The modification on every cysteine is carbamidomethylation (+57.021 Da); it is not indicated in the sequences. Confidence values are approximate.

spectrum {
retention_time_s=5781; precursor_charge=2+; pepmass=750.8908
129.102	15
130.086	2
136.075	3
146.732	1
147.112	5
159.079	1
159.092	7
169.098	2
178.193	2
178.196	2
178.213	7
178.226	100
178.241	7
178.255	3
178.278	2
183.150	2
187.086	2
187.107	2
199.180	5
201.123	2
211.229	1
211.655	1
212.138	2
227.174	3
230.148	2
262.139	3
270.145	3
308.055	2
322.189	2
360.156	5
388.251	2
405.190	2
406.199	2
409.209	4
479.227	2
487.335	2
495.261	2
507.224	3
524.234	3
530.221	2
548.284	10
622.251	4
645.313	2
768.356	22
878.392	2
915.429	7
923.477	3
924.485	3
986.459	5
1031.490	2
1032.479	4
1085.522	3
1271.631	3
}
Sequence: KTSVVAFPFDFDK, 0.99
Calculated monoisotopic mass: 1499.7660 Da | Intensity explained: 31% | Observed mass: 1499.767 Da
Ion assignments: y1-H2O (129.102), y1-NH3 (130.086), y1 (147.112), b2-H2O (212.138), b2 (230.148), y2 (262.139), int(PFD) (360.156), y3 (409.209), int(FPFD) (507.224), y4 (524.234), int(PFDFD) (622.251), y6 (768.356), y7 (915.429), y8 (986.459), y9 (1085.522), y11 (1271.631)

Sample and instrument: Organism: Arabidopsis thaliana. Conditions of this sample: strain: Col-0; method: IP-MS, 140 min gradient, Orbitrap. The enzyme used for digestion was trypsin. Fragmentation: HCD.